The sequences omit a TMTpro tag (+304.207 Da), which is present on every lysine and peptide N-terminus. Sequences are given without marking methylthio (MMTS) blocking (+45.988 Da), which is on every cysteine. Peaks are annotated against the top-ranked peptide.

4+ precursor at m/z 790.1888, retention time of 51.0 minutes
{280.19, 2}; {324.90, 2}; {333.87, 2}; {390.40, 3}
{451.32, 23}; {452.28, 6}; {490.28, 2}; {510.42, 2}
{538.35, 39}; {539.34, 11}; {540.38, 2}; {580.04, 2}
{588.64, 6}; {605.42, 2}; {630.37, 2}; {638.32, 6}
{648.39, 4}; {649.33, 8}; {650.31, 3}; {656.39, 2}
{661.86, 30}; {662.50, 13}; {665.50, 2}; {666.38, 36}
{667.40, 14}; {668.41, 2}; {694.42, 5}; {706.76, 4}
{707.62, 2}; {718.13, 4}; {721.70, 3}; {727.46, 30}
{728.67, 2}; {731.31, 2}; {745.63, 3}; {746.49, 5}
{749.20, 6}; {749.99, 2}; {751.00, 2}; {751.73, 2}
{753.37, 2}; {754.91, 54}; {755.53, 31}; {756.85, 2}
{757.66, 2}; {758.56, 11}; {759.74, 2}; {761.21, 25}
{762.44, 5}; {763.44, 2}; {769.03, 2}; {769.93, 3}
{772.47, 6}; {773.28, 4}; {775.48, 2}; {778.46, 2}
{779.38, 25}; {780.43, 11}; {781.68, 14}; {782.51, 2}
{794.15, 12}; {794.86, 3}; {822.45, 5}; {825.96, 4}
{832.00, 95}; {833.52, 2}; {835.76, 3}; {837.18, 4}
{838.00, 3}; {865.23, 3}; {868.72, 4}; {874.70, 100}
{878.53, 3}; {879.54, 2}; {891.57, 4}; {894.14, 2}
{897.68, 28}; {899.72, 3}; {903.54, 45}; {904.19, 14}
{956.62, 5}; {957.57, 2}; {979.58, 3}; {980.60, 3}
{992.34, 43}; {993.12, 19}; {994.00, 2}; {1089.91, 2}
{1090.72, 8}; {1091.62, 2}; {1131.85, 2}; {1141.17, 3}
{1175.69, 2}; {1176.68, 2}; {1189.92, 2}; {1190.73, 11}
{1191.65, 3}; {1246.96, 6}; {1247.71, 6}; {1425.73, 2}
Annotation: 451.32 -> y1 +K, 538.35 -> y2 +S, 666.38 -> y3 +Q, 779.38 -> y4 +I, 878.53 -> y5 +V, 979.58 -> y6 +T, 956.62 -> b14(2+), 727.46 -> b17(3+) +APV, 794.15 -> b19(3+) +TV, 903.54 -> b22(3+) +IQS, 648.39 -> y3-H2O, 649.33 -> y3-NH3, 661.86 -> y15(3+) or b15(3+), 992.34 -> y15(2+) or b15(2+), 452.28 -> y1 isotope, 539.34 -> y2 isotope, 650.31 -> y3-NH3 isotope, 667.40 -> y3 isotope, 780.43 -> y4 isotope, 879.54 -> y5 isotope
Proposed peptides:
  IPQNPSPHTHQQQNAPVTVIQSK: very high, 99%
Modified residues: only the fixed ones
Error: -0.9 ppm
Backbone bonds with an ion: 7 of 22
Protein match: AT-rich interactive domain-containing protein 2 (ARID2, Q68CP9)
Species: Homo sapiens
Observed mass: 3156.726 Da

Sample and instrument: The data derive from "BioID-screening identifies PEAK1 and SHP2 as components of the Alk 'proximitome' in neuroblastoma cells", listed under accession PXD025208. Taxon: Homo sapiens. Sample details: strain: neuroblastoma cell line expressing inducible ALK-BirA*; material: cells; extract: streptavidin pull-down of biotinylated proteins. Enzyme used for proteolysis: trypsin. The instrument was Orbitrap Fusion Lumos, and the fragmentation method was CID. Low-resolution MS/MS; allow 0.5 m/z on fragment masses.